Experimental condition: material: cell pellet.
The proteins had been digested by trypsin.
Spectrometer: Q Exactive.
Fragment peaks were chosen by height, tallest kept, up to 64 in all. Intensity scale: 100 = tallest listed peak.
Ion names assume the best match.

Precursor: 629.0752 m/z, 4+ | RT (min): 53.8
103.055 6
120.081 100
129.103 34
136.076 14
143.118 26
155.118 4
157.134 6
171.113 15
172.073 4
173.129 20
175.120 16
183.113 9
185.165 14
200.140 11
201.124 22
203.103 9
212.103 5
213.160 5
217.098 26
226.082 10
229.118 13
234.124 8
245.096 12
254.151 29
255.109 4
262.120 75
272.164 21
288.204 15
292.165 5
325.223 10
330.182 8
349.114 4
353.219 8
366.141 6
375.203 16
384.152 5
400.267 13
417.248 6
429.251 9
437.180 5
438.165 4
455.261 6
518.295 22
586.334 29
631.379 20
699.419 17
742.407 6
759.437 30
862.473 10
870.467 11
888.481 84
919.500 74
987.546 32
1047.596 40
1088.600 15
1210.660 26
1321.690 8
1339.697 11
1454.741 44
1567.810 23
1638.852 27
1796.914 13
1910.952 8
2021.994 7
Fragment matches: 175.120 is y1+ +R; 400.267 is y3+ +KP; 586.334 is y5+ +GE; 699.419 is y6+ +L; 862.473 is y7+ +Y; 919.500 is y8+ +G; 1047.596 is y9+ +K; 1210.660 is y10+ +Y; 1339.697 is y11+ +E; 1454.741 is y12+ +D; 1567.810 is y13+ +I; 1638.852 is y14+ +A; 870.467 is y15++ +T; 1796.914 is y16+ +G; 1910.952 is y17+ +N; 262.120 is b2+ +FN; 375.203 is b3+ +L; 1321.690 is y11-H2O+; 2021.994 is y18-H2O+; 245.096 is b2-NH3+; 234.124 is a2+; 143.118 is internal LG-CO; 171.113 is internal LG; 172.073 is internal NG; 185.165 is internal LV-CO; 201.124 is internal VE-CO; 213.160 is internal LV; 229.118 is internal VE; 292.165 is internal YK; 120.081 is immonium F; 136.076 is immonium Y
Possible identities:
* FNLVENGTAIDEYKGYLGEKPR [0.99]
Modifications: none | Molecular formula: C113H173N29O36 | Explained intensity: 59% | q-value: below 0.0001 | Observed mass: 2512.272 Da | Order not shown by the fragments: F1-N2, V4-E5, G18-E19, K20-P21